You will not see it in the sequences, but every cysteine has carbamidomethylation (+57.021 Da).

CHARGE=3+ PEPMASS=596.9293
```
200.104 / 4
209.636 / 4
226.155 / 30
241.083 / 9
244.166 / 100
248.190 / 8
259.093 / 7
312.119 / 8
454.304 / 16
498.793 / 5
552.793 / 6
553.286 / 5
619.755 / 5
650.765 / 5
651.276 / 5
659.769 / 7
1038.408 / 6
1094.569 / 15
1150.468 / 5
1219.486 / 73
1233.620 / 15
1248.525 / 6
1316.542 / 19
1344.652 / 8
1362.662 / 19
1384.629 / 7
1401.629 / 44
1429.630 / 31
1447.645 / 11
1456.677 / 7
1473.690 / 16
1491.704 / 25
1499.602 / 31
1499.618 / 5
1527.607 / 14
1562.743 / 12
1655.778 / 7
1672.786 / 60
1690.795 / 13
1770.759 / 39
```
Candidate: QAEEECAHRGS[Phospho]PLPK [confident, 99%]
PTMs: phosphorylation on S11
Elemental formula: C70H114N23O28PS
Monoisotopic mass: 1787.7662 Da
Bonds covered: 3 of 14
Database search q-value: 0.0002
Protein match: Deoxynucleotidyltransferase terminal-interacting protein 1 (DNTTIP1, Q9H147)
Location: 151-165
Species: Homo sapiens
Neutral mass: 1787.766 Da
Labelled peaks:
```
200.104 / 4 [b2]
209.636 / 4 [none]
226.155 / 30 [y2-H2O]
241.083 / 9 [none]
244.166 / 100 [y2]
248.190 / 8 [none]
259.093 / 7 [none]
312.119 / 8 [b3-NH3]
454.304 / 16 [y4]
498.793 / 5 [none]
552.793 / 6 [y10-H3PO4++]
553.286 / 5 [none]
619.755 / 5 [none]
650.765 / 5 [none]
651.276 / 5 [none]
659.769 / 7 [none]
1038.408 / 6 [none]
1094.569 / 15 [none]
1150.468 / 5 [b10-H2O]
1219.486 / 73 [none]
1233.620 / 15 [y11-H3PO4]
1248.525 / 6 [none]
1316.542 / 19 [none]
1344.652 / 8 [none]
1362.662 / 19 [y12-H3PO4]
1384.629 / 7 [none]
1401.629 / 44 [none]
1429.630 / 31 [none]
1447.645 / 11 [b13-H3PO4]
1456.677 / 7 [none]
1473.690 / 16 [none]
1491.704 / 25 [y13-H3PO4]
1499.602 / 31 [none]
1499.618 / 5 [none]
1527.607 / 14 [b13-H2O]
1562.743 / 12 [y14-H3PO4]
1655.778 / 7 [none]
1672.786 / 60 [none]
1690.795 / 13 [none]
1770.759 / 39 [none]
```

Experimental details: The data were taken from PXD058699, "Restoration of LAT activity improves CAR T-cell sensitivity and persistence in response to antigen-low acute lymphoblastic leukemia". Organism: Homo sapiens. Digestion of the proteins employed trypsin. The experiment used Q Exactive HF-X as its mass spectrometer. Note that fragments of known charge are reported as if singly charged.